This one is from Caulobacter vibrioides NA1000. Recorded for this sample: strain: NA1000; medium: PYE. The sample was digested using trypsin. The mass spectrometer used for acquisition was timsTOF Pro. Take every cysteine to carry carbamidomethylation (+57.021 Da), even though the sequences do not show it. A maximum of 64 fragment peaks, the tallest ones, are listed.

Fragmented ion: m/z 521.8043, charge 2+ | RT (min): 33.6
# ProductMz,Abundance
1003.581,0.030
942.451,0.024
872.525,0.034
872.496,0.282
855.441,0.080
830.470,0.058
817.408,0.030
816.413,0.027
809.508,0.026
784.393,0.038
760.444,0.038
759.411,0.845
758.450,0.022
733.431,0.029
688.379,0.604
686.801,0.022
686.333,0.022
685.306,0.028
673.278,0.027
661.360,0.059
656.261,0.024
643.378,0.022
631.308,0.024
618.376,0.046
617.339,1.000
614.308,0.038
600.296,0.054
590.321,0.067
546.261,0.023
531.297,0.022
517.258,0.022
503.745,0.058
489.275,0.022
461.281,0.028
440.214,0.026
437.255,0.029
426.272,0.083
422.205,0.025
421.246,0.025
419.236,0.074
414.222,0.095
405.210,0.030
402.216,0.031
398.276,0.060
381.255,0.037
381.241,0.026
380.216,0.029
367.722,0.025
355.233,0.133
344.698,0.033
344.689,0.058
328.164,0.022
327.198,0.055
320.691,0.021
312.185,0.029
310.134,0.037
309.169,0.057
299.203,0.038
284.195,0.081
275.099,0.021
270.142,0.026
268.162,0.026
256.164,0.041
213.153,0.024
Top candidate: AVIAAPTPFR - very high, 99%
Mods: none
Calculated monoisotopic mass: 1041.5971 Da
Mass error: -2.9 ppm
Explained intensity: 67%
Backbone bonds with an ion: 5 of 9
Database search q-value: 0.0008
From protein: Exodeoxyribonuclease III (CCNA_02090, A0A0H3C856)
Location: 97-106
Precursor neutral mass: 1041.594 Da
Termini: one end was not made by the enzyme
Order taken from the database: A1-V2, P6-T7, P8-R10
Annotated peaks:
256.164	IAA internal
270.142	APT internal
284.195	b3
309.169	y5²⁺
344.689	y6²⁺
355.233	b4
380.216	y7²⁺
398.276	a5
402.216	y3-NH3
419.236	y3
426.272	b5
617.339	y5
688.379	y6
759.411	y7
872.496	y8